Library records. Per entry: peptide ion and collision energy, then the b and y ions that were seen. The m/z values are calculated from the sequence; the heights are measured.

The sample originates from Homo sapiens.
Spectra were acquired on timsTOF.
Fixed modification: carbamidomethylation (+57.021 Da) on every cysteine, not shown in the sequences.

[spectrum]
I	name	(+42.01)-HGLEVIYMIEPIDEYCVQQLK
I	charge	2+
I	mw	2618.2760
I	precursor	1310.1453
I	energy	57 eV
# m/z|I|Ion
388.255|13|y3
516.314|100|y4
775.413|100|y6
938.476|61|y7
1067.519|29|y8
1098.565|73|b9
1227.608|39|b10
1392.683|58|y11
1634.809|66|y13

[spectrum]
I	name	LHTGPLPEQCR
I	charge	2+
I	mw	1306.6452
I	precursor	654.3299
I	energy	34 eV
# m/z|I|Ion
352.198|49|b3
409.219|47|b4
592.251|100|y4
619.356|39|b6
689.304|15|y5
845.452|30|b8
899.440|31|y7
956.462|82|y8
973.510|42|b9
1057.510|69|y9

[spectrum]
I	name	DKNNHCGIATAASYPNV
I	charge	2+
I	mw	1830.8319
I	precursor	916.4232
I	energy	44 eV
# m/z|I|Ion
329.182|100|y3
769.305|65|b6
1253.569|49|b12
1340.601|40|b13
1503.665|46|b14

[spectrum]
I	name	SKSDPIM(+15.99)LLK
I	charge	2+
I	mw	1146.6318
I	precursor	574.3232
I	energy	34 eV
# m/z|I|Ion
303.166|24|b3
373.281|41|y3
418.193|62|b4
520.316|100|y4
628.330|51|b6
730.453|24|y6
845.480|16|y7
888.450|32|b8
932.512|28|y8

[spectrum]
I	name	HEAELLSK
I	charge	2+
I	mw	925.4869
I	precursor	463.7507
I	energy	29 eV
# m/z|I|Ion
338.146|59|b3
347.229|54|y3
460.313|70|y4
467.188|80|b4
580.273|82|b5
660.393|55|y6
693.357|100|b6
780.389|38|b7
789.435|27|y7

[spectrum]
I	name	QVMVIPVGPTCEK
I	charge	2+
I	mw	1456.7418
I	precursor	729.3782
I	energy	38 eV
# m/z|I|Ion
359.175|27|b3
571.327|8|b5
634.286|41|y5
691.308|44|y6
887.429|100|y8
1000.513|37|y9
1182.601|45|b11
1230.622|55|y11